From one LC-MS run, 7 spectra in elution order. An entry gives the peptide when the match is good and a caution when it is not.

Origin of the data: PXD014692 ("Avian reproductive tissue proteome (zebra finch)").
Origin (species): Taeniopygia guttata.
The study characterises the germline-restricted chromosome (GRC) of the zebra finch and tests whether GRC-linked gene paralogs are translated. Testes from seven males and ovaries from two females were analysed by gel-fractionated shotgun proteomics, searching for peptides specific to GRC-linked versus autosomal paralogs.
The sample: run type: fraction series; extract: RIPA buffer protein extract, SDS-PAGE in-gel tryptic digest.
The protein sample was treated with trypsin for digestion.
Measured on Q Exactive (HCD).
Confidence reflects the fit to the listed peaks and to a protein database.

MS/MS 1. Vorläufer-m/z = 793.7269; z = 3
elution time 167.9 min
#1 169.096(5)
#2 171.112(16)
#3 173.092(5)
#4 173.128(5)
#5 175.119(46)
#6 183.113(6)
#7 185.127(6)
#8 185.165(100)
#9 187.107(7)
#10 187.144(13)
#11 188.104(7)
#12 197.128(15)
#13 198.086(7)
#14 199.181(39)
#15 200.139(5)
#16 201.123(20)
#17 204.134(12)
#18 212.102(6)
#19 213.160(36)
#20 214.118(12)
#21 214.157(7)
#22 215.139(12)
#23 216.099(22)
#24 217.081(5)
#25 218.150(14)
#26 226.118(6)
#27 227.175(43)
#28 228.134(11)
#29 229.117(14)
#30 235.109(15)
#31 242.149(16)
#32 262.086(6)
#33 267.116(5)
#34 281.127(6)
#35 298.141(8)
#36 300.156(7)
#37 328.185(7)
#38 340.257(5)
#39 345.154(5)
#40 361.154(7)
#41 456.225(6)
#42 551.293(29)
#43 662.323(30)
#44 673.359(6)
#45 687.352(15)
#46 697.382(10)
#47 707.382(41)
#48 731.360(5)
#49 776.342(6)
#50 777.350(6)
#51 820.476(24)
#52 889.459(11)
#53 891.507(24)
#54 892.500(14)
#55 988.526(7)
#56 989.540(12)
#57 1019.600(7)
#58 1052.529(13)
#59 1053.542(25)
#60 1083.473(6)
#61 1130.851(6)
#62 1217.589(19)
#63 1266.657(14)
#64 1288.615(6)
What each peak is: 175.119: y1 | 185.165: a2 | 213.160: b2 | 214.118: internal-GVG | 242.149: internal-ALG | 328.185: b3 | 551.293: y5 | 707.382: y7 | 820.476: y8 | 891.507: y9 | 1019.600: y10
Best match: LVDTNNFDEYM(ox)KALGVGFATR as its M+2 isotope
Certainty: 85%

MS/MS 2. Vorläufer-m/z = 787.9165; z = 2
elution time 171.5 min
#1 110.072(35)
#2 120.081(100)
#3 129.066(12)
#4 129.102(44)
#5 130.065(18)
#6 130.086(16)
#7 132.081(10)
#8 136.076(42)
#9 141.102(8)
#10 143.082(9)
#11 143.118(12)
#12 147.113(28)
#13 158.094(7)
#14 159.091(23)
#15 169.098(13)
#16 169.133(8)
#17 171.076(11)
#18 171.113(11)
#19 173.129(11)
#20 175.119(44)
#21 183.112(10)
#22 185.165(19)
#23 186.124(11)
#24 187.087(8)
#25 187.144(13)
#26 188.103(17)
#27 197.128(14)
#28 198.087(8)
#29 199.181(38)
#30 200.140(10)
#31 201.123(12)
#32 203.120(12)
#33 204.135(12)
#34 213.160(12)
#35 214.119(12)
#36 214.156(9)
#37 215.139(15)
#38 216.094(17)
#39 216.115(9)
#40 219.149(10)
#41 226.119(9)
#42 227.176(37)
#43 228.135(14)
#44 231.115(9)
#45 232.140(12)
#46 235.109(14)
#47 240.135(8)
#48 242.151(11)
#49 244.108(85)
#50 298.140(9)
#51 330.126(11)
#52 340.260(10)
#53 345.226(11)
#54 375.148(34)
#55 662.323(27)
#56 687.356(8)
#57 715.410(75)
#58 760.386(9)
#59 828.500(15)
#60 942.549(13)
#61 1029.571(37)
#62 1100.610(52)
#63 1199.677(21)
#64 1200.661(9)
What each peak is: 158.094: y1-NH3 | 159.091: imm W | 175.119: y1 | 216.115: a2 | 232.140: y2 | 244.108: b2 | 345.226: y3 | 375.148: b3 | 715.410: y7 | 828.500: y8 | 942.549: y9 | 1029.571: y10 | 1100.610: y11 | 1199.677: y12
Best match: GWMVASNLPSSVLGR as its M+1 isotope
Certainty: 99%

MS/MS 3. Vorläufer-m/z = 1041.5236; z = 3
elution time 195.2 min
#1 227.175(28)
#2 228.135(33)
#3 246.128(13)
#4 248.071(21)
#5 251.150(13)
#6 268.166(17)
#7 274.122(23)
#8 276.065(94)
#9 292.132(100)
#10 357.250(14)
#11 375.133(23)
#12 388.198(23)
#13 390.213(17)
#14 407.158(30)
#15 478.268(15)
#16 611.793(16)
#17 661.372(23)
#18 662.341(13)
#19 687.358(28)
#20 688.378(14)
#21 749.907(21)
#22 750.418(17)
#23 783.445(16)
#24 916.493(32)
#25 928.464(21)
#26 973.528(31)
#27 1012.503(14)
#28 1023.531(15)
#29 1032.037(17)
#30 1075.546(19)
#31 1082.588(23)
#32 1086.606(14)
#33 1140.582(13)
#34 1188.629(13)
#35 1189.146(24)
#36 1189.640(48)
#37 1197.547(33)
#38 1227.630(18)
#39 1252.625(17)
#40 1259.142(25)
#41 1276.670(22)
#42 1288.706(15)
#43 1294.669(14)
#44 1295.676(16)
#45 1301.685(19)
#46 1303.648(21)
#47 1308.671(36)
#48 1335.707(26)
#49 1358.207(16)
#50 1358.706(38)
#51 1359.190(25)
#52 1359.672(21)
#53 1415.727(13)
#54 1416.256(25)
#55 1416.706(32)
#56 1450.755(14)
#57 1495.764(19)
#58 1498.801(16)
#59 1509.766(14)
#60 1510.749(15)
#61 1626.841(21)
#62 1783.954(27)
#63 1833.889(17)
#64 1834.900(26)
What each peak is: 268.166: b3 | 274.122: y2-H2O | 292.132: y2 | 375.133: internal-VDC(cam) | 407.158: y3 | 611.793: b10++ | 928.464: b8 | 1075.546: b9 | 1259.142: b22++ | 1303.648: y11 | 1308.671: b23++ | 1358.207: b24++ | 1358.706: b24++ isotope | 1415.727: b25++ | 1416.706: y12 | 1626.841: y14
Best match: IPGFTQFHFM(ox)VSSPLLSRPTEQVVDC(cam)I as its M+1 isotope
Certainty: 90%

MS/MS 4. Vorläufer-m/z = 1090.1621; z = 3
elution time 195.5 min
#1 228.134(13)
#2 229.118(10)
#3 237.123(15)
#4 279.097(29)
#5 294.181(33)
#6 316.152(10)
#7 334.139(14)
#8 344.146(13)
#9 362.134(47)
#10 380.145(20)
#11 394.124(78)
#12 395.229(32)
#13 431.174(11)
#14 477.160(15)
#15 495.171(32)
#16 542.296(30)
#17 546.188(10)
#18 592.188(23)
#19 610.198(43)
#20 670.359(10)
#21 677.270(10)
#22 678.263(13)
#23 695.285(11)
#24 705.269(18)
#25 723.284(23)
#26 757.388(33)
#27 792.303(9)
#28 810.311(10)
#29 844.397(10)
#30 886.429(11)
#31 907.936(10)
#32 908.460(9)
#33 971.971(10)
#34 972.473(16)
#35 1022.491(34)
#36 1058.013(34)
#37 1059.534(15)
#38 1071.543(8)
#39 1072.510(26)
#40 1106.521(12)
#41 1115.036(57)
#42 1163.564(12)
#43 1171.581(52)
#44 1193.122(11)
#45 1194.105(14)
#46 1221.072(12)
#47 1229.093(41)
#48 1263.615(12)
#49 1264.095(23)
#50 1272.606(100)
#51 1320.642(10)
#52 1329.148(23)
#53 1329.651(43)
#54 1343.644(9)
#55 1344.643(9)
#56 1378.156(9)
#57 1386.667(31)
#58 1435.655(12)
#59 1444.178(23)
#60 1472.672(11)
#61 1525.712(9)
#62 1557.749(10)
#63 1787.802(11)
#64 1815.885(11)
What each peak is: 228.134: internal-LN | 229.118: internal-DL | 279.097: internal-YD | 294.181: y2 | 316.152: internal-DLS | 344.146: internal-DDL | 362.134: b3-H2O | 380.145: b3 | 394.124: internal-YDD | 395.229: y3 | 431.174: internal-DDLS | 477.160: b4-H2O | 495.171: b4 | 542.296: y4 | 592.188: b5-H2O | 610.198: b5 | 670.359: y5 | 695.285: a6 | 705.269: b6-H2O | 723.284: b6 | 757.388: y6 | 792.303: b7-H2O | 810.311: b7 | 886.429: y7 | 907.936: y14++ | 971.971: y15++ | 972.473: y15++ isotope | 1022.491: y16++ | 1058.013: y17++ | 1072.510: y8 | 1106.521: y18-NH3++ | 1115.036: y18++ | 1171.581: y19++ | 1229.093: y20++ | 1263.615: y21-H2O++ | 1264.095: y21-NH3++ | 1272.606: y21++ | 1320.642: y22-NH3++ | 1329.148: y22++ | 1329.651: y22++ isotope | 1343.644: y10 | 1344.643: y10 isotope | 1378.156: y23-NH3++ | 1386.667: y23++ | 1435.655: y24-NH3++ | 1444.178: y24++ | 1525.712: y25++ | 1557.749: y12
Best match: DTYDDLSDLNATQQETLRDWESQFTFK as its M+2 isotope
Certainty: 99%

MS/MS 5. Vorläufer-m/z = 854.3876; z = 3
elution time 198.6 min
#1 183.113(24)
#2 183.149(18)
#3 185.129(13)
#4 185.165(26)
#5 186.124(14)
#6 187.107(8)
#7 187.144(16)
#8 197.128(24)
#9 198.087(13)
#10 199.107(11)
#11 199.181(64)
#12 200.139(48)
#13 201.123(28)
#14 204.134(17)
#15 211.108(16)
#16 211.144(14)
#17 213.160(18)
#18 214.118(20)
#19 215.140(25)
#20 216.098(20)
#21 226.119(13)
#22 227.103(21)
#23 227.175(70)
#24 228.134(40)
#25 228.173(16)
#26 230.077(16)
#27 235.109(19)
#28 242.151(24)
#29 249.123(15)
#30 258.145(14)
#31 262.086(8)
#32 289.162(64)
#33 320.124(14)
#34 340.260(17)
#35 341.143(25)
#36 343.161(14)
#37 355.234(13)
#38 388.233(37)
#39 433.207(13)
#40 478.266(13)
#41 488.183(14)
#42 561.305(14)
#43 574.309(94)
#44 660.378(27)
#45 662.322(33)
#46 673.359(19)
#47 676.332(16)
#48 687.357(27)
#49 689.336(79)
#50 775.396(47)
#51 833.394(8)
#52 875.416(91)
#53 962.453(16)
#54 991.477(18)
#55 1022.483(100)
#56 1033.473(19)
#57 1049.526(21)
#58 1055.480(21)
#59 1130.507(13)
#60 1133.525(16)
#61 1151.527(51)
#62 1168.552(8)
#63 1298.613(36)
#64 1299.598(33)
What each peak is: 211.144: b2-NH3 | 214.118: internal-VGG | 228.173: b2 | 289.162: y3 | 320.124: internal-DFG | 388.233: y4 | 433.207: internal-DFGI | 574.309: y5 | 660.378: b6 | 689.336: y6 | 775.396: b7 | 875.416: y7 | 1022.483: y8 | 1133.525: y9-H2O | 1151.527: y9
Best match: VKDFGIDPEN(deam)M(ox)FEFWDWVGGR
Certainty: 55%
Alternatives: VKDFGIDPENM(ox)FEFWDWVGGR as its M+1 isotope (confidence 30%)

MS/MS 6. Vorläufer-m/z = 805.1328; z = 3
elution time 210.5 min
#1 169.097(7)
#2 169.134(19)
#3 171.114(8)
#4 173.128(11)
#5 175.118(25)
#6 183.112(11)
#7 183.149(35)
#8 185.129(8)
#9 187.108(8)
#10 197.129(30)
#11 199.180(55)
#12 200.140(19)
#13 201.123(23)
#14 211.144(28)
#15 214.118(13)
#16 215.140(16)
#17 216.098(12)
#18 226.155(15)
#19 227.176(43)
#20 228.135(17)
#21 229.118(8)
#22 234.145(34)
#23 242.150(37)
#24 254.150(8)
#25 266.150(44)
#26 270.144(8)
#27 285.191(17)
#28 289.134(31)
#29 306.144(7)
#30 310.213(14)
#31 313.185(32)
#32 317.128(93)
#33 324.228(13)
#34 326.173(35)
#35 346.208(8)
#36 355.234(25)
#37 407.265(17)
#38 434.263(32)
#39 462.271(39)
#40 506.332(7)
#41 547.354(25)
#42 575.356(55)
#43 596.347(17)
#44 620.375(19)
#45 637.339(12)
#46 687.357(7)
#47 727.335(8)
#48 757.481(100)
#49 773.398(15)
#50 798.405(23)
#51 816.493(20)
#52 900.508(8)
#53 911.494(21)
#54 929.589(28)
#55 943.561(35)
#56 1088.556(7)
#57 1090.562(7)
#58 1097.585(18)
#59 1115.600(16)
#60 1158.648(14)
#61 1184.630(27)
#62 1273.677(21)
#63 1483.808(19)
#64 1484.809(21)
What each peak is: 199.180: a2 | 227.176: b2 | 234.145: y2 | 266.150: internal-PPA | 310.213: internal-PVL | 324.228: internal-LPL | 326.173: internal-PLD | 355.234: b3 | 407.265: internal-PVLP | 434.263: y4 | 462.271: internal-PPAPV | 547.354: y5 | 575.356: internal-PPAPVL | 620.375: b6 | 637.339: y11++ | 757.481: y7 | 816.493: b8 | 929.589: b9 | 943.561: y8 | 1158.648: y10 | 1273.677: y11 | 1483.808: y13 | 1484.809: y13 isotope
Best match: LLQPPAPVLPLDTNWPLLTVSK as its M+1 isotope
Certainty: 99%

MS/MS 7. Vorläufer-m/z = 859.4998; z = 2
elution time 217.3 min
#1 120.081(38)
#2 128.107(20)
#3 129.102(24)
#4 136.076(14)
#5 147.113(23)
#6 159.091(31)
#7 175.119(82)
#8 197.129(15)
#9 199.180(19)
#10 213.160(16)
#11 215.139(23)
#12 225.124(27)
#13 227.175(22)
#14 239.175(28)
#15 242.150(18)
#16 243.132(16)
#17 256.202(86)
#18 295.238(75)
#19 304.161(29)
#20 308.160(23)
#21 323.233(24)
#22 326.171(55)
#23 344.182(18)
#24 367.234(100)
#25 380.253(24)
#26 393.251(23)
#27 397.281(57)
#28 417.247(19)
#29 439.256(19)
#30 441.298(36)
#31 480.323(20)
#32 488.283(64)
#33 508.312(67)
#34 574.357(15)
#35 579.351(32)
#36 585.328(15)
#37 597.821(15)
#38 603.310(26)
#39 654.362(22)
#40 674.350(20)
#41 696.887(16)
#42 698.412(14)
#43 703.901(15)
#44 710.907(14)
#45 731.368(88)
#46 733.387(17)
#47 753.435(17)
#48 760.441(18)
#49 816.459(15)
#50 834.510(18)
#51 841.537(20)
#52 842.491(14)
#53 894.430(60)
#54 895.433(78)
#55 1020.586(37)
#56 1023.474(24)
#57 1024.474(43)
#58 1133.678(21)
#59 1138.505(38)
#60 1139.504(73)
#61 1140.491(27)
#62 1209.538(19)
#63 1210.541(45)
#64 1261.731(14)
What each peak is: 120.081: imm F | 128.107: a1 | 129.102: y1-H2O | 147.113: y1 | 159.091: imm W | 215.139: a2 | 225.124: b2-H2O | 243.132: b2 | 326.171: b3-H2O | 344.182: b3 | 439.256: b4-H2O | 574.357: y5 | 585.328: b5 | 698.412: b6 | 834.510: y7 | 1020.586: y8 | 1133.678: y9 | 1261.731: y10
Best match: (ac)-LSTLQLWFINLVTK
Certainty: 85%